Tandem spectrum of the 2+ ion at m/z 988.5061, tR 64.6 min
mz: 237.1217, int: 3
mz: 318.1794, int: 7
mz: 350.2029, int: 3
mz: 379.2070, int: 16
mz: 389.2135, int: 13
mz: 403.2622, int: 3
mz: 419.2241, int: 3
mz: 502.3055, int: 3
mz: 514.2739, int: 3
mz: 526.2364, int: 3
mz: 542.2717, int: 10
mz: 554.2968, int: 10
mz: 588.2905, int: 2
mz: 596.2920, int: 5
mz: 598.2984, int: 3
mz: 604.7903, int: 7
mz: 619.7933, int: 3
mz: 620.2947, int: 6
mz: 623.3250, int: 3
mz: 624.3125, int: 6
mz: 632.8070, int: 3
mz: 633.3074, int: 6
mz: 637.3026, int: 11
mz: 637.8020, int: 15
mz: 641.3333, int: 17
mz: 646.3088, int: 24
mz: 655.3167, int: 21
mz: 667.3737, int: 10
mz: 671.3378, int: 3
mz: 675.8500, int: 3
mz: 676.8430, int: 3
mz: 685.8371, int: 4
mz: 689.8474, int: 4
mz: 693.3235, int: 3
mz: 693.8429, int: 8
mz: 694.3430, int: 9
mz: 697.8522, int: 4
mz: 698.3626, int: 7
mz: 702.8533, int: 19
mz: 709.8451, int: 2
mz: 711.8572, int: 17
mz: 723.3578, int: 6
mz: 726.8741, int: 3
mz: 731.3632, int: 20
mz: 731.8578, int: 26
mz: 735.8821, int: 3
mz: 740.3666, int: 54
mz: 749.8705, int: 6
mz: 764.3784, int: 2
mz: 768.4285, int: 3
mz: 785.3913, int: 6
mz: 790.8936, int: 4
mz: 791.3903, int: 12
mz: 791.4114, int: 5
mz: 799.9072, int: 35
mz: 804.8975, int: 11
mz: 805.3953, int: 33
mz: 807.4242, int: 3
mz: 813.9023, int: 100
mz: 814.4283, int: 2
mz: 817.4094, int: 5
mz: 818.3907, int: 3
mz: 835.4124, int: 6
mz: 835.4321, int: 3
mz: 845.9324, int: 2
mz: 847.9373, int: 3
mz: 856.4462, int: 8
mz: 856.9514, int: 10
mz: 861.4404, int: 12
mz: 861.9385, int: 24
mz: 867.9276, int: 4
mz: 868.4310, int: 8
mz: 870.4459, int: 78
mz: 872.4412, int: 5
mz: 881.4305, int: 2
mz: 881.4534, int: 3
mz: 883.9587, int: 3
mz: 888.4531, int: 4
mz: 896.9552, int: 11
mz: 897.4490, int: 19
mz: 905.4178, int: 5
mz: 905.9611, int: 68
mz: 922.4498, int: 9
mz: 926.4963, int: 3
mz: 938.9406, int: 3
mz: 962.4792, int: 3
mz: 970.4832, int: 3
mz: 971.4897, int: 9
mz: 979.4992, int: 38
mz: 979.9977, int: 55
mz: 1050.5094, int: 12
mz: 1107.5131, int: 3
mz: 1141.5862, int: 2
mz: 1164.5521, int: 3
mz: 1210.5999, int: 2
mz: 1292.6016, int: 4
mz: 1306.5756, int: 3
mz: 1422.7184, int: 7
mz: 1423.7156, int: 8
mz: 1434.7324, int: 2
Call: QLHYVGHSQGTTIGFIAF (prob. 99%)
Calculated monoisotopic mass: 1974.9952 Da
Matched intensity: 75%
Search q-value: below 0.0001
Observed mass: 1974.998 Da
Termini: one end was not made by the enzyme
Order not shown by the fragments: Q1-L2
Identified fragments: 237.1217: y2, 318.1794: internal IGF, 350.2029: y3, 379.2070: b3, 419.2241: internal TIGF, 514.2739: a4, 542.2717: b4, 554.2968: y5, 604.7903: b11 2+, 623.3250: b5-H2O, 624.3125: b5-NH3, 641.3333: b5, 646.3088: b12-H2O 2+, 655.3167: b12 2+, 667.3737: y6, 698.3626: b6, 702.8533: b13-H2O 2+, 711.8572: b13 2+, 731.3632: b14-H2O 2+, 731.8578: b14-NH3 2+, 740.3666: b14 2+, 768.4285: y7, 790.8936: y15-NH3 2+, 804.8975: b15-H2O 2+, 805.3953: b15-NH3 2+, 807.4242: a7, 813.9023: b15 2+, 817.4094: b7-H2O, 818.3907: b7-NH3, 835.4124: b7, 861.4404: b16-H2O 2+, 861.9385: b16-NH3 2+, 867.9276: y16 2+, 870.4459: b16 2+, 896.9552: b17-H2O 2+, 897.4490: b17-NH3 2+, 905.4178: b8-NH3, 905.9611: b17 2+, 922.4498: b8, 926.4963: y9, 979.4992: parent-H2O 2+, 979.9977: parent-NH3 2+, 1050.5094: b9, 1107.5131: b10, 1141.5862: y11, 1292.6016: b12-NH3, 1422.7184: b13, 1423.7156: b13 M+1, 1434.7324: y14

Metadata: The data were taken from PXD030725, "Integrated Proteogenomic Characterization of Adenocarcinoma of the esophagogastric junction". The origin of the sample is Homo sapiens. The sample: material: esophagogastric junction tissue. Protease for the digest: trypsin. Instrument for these spectra: autoflex.